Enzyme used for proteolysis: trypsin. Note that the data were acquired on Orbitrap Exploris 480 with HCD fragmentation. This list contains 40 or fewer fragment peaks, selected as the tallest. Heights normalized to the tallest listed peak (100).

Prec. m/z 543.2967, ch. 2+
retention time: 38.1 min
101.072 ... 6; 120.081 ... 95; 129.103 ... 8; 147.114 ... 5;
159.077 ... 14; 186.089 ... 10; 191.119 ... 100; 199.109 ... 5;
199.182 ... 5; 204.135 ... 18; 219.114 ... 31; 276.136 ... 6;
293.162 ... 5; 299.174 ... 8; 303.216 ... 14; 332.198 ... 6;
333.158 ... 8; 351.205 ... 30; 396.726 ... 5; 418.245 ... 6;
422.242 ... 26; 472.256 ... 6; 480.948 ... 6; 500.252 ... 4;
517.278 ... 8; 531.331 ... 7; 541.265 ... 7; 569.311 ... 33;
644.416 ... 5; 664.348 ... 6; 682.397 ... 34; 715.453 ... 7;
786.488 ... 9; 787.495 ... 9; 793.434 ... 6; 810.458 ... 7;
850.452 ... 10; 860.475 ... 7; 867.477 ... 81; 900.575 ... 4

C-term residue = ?
It is lysine (K).

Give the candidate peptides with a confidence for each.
{"AFGQLFAFGK": "confident"}

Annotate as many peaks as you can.
101.07 is imm(Q), 120.08 is imm(F), 129.10 is y1-H2O+, 147.11 is y1+, 186.09 is int(GQ), 191.12 is a2+, 204.14 is y2+, 219.11 is b2+, 276.14 is b3+, 299.17 is int(GQL), 332.20 is int(LFA), 333.16 is int(FGQ), 351.21 is y3+, 422.24 is y4+, 500.25 is b5-NH3+, 517.28 is b5+, 569.31 is y5+, 664.35 is b6+, 682.40 is y6+, 793.43 is y7-NH3+, 810.46 is y7+, 850.45 is y8-NH3+, 867.48 is y8+
Likely also present: DAPTVNELAALIDKR (3+), giving 303.22 is y2+, 418.25 is y3+, 531.33 is y4+, 644.42 is y5+, 715.45 is y6+, 786.49 is y7+